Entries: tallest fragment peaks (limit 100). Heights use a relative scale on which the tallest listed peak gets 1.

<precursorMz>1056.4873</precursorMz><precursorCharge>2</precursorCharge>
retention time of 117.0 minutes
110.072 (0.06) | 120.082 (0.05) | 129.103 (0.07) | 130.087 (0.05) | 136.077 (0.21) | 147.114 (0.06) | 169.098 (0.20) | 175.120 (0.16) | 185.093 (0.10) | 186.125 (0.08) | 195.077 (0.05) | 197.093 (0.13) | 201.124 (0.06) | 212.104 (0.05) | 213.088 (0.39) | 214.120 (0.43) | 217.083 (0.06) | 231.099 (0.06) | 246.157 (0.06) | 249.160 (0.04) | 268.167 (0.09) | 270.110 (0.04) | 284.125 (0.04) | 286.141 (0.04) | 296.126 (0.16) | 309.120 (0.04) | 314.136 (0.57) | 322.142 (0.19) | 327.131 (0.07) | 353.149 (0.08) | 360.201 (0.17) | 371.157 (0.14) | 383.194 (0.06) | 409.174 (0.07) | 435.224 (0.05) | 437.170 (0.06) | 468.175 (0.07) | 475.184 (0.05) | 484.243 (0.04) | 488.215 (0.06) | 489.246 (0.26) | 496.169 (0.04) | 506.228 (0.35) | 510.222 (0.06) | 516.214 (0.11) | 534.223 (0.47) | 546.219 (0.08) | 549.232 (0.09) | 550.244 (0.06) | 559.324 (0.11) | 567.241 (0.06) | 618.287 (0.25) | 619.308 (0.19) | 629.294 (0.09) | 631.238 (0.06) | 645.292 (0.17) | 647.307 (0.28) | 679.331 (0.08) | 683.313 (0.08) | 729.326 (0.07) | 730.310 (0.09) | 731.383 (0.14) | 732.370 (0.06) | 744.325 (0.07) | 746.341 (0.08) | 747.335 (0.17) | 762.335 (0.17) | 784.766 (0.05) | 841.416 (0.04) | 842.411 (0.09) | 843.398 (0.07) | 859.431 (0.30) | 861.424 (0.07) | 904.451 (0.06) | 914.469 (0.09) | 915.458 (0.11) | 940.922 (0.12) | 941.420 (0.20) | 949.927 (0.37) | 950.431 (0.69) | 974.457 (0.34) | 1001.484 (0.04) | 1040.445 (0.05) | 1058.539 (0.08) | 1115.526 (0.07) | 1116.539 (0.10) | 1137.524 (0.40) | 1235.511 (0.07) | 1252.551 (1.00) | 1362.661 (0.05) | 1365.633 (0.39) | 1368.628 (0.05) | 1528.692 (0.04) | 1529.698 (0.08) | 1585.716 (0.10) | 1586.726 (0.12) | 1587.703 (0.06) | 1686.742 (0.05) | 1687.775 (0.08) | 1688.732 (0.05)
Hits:
1. VNPDTGYIN[Deamidated]YDQLEENAR [99%]
Modified residues: deamidation on N9 | Elemental formula: C90H134N24O35 | Calculated monoisotopic mass: 2110.9443 Da | Bonds covered: 13 of 17 | From protein: Serine hydroxymethyltransferase, cytosolic (SHMT1, P34896) | Measured neutral mass: 2110.960 Da | Order taken from the database: V1-N2, P3-T5, Q12-L13
Peak labels:
| m/z | ion |
|---|---|
| 136.077 | imm. Y |
| 175.120 | y1 |
| 185.093 | int PD-CO |
| 186.125 | a2 |
| 197.093 | b2-NH3 |
| 212.104 | int NP |
| 213.088 | int PD |
| 214.120 | b2 |
| 217.083 | int DT |
| 246.157 | y2 |
| 296.126 | int PDT-H2O |
| 314.136 | int PDT |
| 322.142 | int TGY |
| 327.131 | int NPD |
| 360.201 | y3 |
| 371.157 | int PDTG |
| 409.174 | b4-NH3 |
| 435.224 | int TGYI |
| 437.170 | int DTGY |
| 489.246 | y4 |
| 510.222 | b5-NH3 |
| 534.223 | int PDTGY |
| 567.241 | b6-NH3 |
| 618.287 | y5 |
| 647.307 | int PDTGYI |
| 729.326 | b7-H2O |
| 730.310 | b7-NH3 |
| 747.335 | b7 |
| 841.416 | y7-H2O |
| 842.411 | b8-H2O |
| 843.398 | b8-NH3 |
| 859.431 | y7 |
| 940.922 | y16-H2O^2 |
| 941.420 | y16-NH3^2 |
| 949.927 | y16^2 |
| 950.431 | y16^2 iso1 |
| 974.457 | y8 |
| 1137.524 | y9 |
| 1252.551 | y10 |
| 1365.633 | y11 |
| 1528.692 | y12 |
| 1585.716 | y13 |
| 1586.726 | y13 iso1 |

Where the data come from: Taxon: Homo sapiens. Sample conditions: method: Q Exactive, LC-MS/MS. Proteins were digested with trypsin. Which fragmentation method? HCD.